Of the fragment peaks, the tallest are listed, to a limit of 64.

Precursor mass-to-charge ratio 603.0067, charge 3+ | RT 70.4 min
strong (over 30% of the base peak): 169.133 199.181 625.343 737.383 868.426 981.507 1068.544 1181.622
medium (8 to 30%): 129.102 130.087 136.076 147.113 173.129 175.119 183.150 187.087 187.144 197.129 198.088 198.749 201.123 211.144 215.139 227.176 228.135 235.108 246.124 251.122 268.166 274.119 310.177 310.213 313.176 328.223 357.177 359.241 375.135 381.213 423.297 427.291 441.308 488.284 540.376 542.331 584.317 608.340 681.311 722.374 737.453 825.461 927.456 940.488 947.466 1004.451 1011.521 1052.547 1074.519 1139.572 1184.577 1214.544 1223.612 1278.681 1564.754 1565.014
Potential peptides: {"IITLVQSALMENIAYK": "confident, 99%"}
Mods: none | Monoisotopic mass: 1805.9961 Da | Mass error: +1.2 ppm | Explained intensity: 40% | Bond coverage: 13 of 15 | Neutral mass: 1805.998 Da | Stretches of unproven order: N12-I13
Annotation:
868.426 → y7
737.383 → y6
199.181 → a2
981.507 → y8
381.213 → y3
310.177 → y2
608.340 → y5
310.213 → b3-H2O
227.176 → b2
737.453 → b7-H2O
423.297 → b4-H2O
129.102 → y1-H2O
147.113 → y1
328.223 → b3
136.076 → Y immonium
1139.572 → y10
427.291 → internal ITLV
540.376 → b5
375.135 → internal MEN
441.308 → b4
130.087 → y1-NH3
357.177 → internal ENI
1052.547 → y9
Likely interfering peptide: HSDNKIDFQEFMIMPLGADSIHEAIR [z=5] - y1 175.119, y3 359.241, y4 488.284, y5 625.343, y7 825.461, y8 940.488, y9 1011.521, y10 1068.544, y11 1181.622, b10 1214.544, y12 1278.681

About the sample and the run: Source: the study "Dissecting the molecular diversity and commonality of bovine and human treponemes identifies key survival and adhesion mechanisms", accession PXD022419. The sample: organism: Treponema phagedenis; material: cell pellet. Digested with trypsin. The peptides were measured on Q Exactive.